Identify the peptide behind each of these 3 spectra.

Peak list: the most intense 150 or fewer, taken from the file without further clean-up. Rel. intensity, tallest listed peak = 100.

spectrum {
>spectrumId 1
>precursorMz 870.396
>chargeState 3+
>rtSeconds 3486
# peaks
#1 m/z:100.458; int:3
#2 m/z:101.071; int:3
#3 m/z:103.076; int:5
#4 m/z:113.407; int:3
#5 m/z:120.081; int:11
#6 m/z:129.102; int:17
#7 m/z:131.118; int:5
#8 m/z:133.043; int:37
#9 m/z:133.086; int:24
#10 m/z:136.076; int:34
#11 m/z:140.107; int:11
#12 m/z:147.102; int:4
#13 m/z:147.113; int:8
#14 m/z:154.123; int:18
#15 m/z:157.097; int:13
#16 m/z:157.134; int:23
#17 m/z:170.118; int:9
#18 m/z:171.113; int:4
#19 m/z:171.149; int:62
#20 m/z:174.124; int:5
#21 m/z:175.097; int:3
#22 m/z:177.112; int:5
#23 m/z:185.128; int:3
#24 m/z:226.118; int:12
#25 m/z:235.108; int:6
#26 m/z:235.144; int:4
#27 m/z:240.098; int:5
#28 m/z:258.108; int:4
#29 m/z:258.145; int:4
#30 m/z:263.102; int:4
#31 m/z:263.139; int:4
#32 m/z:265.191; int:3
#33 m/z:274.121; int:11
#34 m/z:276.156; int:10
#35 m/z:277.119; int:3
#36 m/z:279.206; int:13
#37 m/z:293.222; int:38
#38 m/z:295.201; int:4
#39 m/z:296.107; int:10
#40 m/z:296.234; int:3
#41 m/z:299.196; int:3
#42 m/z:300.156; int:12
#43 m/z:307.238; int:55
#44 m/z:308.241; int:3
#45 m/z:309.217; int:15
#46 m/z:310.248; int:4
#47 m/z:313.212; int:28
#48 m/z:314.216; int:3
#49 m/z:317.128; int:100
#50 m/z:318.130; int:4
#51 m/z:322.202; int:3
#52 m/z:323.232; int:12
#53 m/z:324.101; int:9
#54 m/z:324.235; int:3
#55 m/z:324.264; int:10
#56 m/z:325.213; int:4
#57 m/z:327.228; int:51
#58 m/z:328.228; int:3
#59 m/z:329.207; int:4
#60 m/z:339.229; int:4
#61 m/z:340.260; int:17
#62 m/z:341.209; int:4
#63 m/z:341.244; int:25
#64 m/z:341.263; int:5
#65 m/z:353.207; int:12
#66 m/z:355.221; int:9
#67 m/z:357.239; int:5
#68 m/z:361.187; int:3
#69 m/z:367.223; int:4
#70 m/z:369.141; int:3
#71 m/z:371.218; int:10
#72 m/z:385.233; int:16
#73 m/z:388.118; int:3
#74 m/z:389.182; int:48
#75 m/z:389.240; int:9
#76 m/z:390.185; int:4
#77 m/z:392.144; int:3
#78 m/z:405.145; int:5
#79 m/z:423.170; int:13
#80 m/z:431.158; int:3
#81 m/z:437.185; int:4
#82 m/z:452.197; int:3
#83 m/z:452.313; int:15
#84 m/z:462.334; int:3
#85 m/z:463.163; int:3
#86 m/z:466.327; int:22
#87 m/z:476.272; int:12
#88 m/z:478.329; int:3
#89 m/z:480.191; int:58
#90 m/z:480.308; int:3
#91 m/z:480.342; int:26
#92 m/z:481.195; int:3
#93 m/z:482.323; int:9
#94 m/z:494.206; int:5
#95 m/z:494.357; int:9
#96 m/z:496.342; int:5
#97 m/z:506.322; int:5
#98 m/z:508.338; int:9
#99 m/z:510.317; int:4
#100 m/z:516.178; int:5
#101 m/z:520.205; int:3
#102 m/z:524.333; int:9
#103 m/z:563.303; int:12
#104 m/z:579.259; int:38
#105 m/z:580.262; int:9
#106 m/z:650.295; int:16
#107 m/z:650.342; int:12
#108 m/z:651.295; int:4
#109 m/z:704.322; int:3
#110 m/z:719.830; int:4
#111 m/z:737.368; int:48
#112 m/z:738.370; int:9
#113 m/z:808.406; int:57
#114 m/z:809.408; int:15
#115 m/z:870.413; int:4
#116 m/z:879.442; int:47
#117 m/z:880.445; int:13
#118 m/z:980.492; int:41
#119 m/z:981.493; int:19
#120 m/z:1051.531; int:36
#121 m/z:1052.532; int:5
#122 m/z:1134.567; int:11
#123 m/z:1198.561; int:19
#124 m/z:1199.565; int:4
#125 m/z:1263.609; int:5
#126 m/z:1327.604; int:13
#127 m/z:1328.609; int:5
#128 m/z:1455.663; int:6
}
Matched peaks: 101.071 (imm(Q)), 120.081 (imm(F)), 129.102 (a1), 133.043 (imm(C(cam))), 136.076 (imm(Y)), 147.113 (y1), 157.097 (b1), 157.134 (internal-AL-CO), 171.113 (internal-VA), 185.128 (internal-AL), 235.108 (internal-DF-CO), 235.144 (internal-YV-CO), 240.098 (internal-EQ-H2O), 258.108 (internal-EQ), 258.145 (y2-H2O), 263.102 (internal-DF), 263.139 (internal-YV), 276.156 (y2), 277.119 (internal-FE), 296.107 (internal-C(cam)Y-CO), 300.156 (internal-ALD), 317.128 (b2), 318.130 (b2 M+1), 324.101 (internal-C(cam)Y), 389.240 (y3), 392.144 (internal-DFE), 405.145 (internal-QEM(ox)), 423.170 (internal-C(cam)YV), 452.197 (a3), 476.272 (y4), 480.191 (b3), 481.195 (b3 M+1), 494.206 (internal-C(cam)YVA), 520.205 (internal-DFEQ), 563.303 (y5), 579.259 (b4), 580.262 (b4 M+1), 650.295 (b5), 650.342 (y6), 651.295 (b5 M+1), 737.368 (y7), 738.370 (y7 M+1), 808.406 (y8), 809.408 (y8 M+1), 879.442 (y9), 880.445 (y9 M+1), 980.492 (y10), 981.493 (y10 M+1), 1051.531 (y11), 1052.532 (y11 M+1), 1134.567 (y12-CH4SO), 1198.561 (y12), 1199.565 (y12 M+1), 1263.609 (y13-CH4SO), 1327.604 (y13), 1328.609 (y13 M+1), 1455.663 (y14)
Likeliest peptide: (carb)-LC(cam)YVALDFEQEM(ox)ATAASSSSLEK
ID confidence: good, 90%
Lower-ranked matches: n/a

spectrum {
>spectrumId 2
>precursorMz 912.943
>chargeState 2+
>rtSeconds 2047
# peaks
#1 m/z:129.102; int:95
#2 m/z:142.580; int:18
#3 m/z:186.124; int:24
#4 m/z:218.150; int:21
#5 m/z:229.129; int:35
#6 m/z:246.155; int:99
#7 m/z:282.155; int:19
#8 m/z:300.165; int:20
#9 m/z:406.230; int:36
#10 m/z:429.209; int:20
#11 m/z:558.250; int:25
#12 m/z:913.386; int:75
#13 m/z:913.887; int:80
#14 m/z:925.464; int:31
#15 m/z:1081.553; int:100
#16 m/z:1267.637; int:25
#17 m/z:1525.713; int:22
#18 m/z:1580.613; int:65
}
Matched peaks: 129.102 (y1-H2O), 218.150 (y2), 229.129 (b2), 282.155 (b3-H2O), 300.165 (b3), 406.230 (y4), 429.209 (b4), 558.250 (b5), 925.464 (y8), 1081.553 (y10), 1267.637 (y11), 1525.713 (y13)
Likeliest peptide: (carb)-GKAEEWGVQYVETSAK
ID confidence: good, 85%
Lower-ranked matches: n/a

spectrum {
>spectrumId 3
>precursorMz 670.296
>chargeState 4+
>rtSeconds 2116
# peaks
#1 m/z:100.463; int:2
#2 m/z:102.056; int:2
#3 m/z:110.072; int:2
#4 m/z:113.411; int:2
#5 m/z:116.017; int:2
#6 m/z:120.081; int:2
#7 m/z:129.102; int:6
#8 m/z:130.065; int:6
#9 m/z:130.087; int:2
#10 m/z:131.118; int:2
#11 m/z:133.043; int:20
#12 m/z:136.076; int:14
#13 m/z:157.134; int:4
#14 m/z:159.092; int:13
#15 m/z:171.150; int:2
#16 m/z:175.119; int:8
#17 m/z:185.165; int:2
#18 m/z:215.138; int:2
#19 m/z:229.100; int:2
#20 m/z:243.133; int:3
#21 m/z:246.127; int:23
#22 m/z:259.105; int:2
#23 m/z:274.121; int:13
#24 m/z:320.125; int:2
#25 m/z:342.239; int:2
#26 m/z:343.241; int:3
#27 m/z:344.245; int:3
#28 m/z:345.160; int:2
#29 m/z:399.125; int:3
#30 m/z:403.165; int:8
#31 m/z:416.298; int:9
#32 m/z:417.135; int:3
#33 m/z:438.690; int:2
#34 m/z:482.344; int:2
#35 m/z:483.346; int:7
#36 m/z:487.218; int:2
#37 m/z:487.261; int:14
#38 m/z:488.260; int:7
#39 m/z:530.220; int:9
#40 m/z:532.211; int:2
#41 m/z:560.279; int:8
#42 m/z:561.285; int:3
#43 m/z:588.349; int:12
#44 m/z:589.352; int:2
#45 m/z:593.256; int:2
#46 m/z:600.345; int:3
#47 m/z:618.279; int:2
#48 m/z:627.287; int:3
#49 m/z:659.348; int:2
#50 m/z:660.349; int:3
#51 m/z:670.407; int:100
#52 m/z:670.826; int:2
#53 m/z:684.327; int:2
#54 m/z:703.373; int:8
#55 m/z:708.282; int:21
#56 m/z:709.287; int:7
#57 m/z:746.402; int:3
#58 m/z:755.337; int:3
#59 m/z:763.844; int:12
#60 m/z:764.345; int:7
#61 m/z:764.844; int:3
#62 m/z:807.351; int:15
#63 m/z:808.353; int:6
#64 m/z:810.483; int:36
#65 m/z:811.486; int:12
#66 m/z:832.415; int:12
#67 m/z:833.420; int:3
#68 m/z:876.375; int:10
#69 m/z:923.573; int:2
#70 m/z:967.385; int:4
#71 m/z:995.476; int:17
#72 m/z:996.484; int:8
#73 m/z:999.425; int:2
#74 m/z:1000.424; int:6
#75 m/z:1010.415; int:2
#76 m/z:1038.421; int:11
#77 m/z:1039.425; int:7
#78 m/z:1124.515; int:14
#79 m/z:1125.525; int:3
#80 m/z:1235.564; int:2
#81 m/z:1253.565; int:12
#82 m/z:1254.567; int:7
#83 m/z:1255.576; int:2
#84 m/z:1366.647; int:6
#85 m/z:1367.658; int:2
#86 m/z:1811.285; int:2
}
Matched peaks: 102.056 (imm(E)), 133.043 (imm(C(cam))), 136.076 (imm(Y)), 175.119 (y1), 215.138 (internal-LE-CO), 243.133 (internal-LE), 246.127 (internal-IC(cam)-CO), 274.121 (internal-IC(cam)), 345.160 (internal-C(cam)AI), 403.165 (internal-C(cam)LE), 416.298 (y3), 532.211 (internal-C(cam)LEE), 588.349 (y5), 589.352 (y5 M+1), 593.256 (b5), 618.279 (y10-H2O²⁺), 627.287 (y10²⁺), 703.373 (y6), 708.282 (b6), 709.287 (b6 M+1), 755.337 (y12-NH3²⁺), 763.844 (y12²⁺), 764.345 (y12²⁺ M+1), 764.844 (y12²⁺ M+2), 807.351 (b7), 808.353 (b7 M+1), 832.415 (y7), 833.420 (y7 M+1), 967.385 (b8), 995.476 (y8), 996.484 (y8 M+1), 1038.421 (b9), 1039.425 (b9 M+1), 1124.515 (y9), 1125.525 (y9 M+1), 1235.564 (y10-H2O), 1253.565 (y10), 1254.567 (y10 M+1), 1255.576 (y10 M+2), 1366.647 (y11), 1367.658 (y11 M+1)
Likeliest peptide: KGDEYDVC(cam)AIC(cam)LEEYEDGDKLR isolated at M+1
ID confidence: good, 90%
Lower-ranked matches: n/a

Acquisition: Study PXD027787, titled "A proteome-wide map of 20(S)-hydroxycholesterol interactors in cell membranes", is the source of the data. The sample material stems from Mus musculus. A biotinylated, photoreactive chemoproteomics probe mimicking the osteogenic oxysterol 20(S)-hydroxycholesterol was used to map its protein interactors in membranes of living mouse fibroblasts. Probe pulldowns with competition by 20(S)-hydroxycholesterol and related sterols were quantified by TMT multiplexing or label-free analysis. Biotinylated probe pulldowns from NIH3T3 cell lysates; on-bead reduction, alkylation and trypsin digestion; C18 stage-tip desalting; TMT6/TMT10 labelling or label-free; Orbitrap Eclipse with real-time search and Q Exactive HF. Sample details: strain: NIH3T3; material: cell lysate; extract: biotinylated 20(S)-hydroxycholesterol probe pulldown. The enzyme used for digestion was trypsin. Fragmentation: HCD.